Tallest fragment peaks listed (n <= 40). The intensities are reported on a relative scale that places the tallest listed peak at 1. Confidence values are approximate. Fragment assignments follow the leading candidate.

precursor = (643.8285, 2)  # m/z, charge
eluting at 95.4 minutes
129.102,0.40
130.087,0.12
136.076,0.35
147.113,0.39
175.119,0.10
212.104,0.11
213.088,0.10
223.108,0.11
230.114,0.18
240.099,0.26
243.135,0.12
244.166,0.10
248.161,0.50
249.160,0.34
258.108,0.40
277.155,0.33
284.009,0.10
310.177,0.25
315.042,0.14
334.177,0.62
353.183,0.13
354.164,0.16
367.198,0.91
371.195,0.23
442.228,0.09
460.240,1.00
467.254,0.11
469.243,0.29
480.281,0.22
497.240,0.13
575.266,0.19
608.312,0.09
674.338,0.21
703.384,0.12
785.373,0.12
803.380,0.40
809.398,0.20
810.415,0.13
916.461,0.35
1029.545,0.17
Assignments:
147.11 y1 +K
248.16 y2 +T
460.24 y4 +PD
575.27 y5 +D
674.34 y6 +V
803.38 y7 +E
916.46 y8 +I
1029.55 y9 +I
258.11 b2 +QE
371.20 b3 +I
129.10 y1-H2O
130.09 y1-NH3
442.23 y4-H2O
785.37 y7-H2O
240.10 b2-H2O
353.18 b3-H2O
354.16 b3-NH3
467.25 b4-NH3
809.40 b7-H2O
230.11 a2
213.09 internal DP
243.14 internal EI
Call: QEIIEVDPDTK (confidence 0.99)
Mods: none
Formula: C55H91N13O22
Monoisotopic mass: 1285.6402 Da
Precursor mass error: +1.8 ppm
Matched intensity: 57%
Protein match: Small ribosomal subunit protein eS17 (RPS17, P08708)
Protein's organism: Homo sapiens
Order not shown by the fragments: Q1-E2, P8-D9

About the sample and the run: Sample origin: Homo sapiens. The sample: strain: HEK293T; material: cells; method: Q Exactive, data-dependent MS/MS. These are HCD spectra.